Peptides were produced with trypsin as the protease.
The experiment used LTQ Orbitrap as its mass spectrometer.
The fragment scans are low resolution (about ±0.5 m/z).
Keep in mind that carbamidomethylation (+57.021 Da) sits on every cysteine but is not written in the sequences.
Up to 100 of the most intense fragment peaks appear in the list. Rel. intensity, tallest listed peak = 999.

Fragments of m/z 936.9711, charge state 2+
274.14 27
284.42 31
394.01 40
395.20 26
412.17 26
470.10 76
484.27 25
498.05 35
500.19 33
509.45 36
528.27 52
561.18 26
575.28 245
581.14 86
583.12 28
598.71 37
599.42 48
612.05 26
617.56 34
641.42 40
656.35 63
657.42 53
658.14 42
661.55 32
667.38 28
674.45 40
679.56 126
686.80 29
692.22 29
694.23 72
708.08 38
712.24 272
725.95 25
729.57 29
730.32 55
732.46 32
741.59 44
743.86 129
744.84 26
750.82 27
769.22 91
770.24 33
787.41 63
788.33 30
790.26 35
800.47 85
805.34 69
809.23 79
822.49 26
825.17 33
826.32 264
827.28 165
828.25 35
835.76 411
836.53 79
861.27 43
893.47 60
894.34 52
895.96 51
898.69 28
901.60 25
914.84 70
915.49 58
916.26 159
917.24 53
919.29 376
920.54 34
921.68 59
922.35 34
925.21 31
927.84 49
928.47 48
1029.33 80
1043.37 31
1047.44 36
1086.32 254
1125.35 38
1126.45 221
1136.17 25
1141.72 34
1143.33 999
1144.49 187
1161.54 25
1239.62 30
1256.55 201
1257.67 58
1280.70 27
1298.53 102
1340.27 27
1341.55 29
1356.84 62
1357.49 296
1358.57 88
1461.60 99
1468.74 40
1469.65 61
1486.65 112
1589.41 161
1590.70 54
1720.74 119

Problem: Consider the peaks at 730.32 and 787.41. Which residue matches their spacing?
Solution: Gap 57.09: glycine (G), residue mass 57.02.

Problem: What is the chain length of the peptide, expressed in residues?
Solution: It has 16 residues.

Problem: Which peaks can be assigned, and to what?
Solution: 274.14 b3; 412.17 y3; 498.05 b5-H2O; 575.28 y4; 679.56 y11++; 694.23 y5-H2O; 712.24 y5 or b7-H2O; 730.32 b7; 743.86 y12++; 769.22 b8-H2O; 770.24 b8-H2O M+1; 787.41 b8; 788.33 b8 M+1; 800.47 y13++; 809.23 y6-NH3; 826.32 y6; 827.28 y6 M+1; 835.76 y14++; 893.47 y15++; 916.26 b9-H2O; 917.24 b9-H2O M+1; 922.35 y7-NH3; 927.84 p-H2O++; 1029.33 b10-H2O; 1047.44 b10; 1086.32 y8; 1126.45 y9-NH3; 1143.33 y9; 1161.54 b11; 1239.62 y10-NH3; 1256.55 y10; 1257.67 y10 M+1; 1298.53 b12; 1357.49 y11; 1358.57 y11 M+1; 1461.60 b13; 1469.65 y12-NH3; 1486.65 y12; 1720.74 b15

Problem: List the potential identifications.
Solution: SDALETLGFLNHYQMK[+6.0201] (near certain)

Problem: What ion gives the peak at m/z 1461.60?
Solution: The ion b13 accounts for m/z 1461.60: the first 13 residues (SDALETLGFLNHY), charge 1+.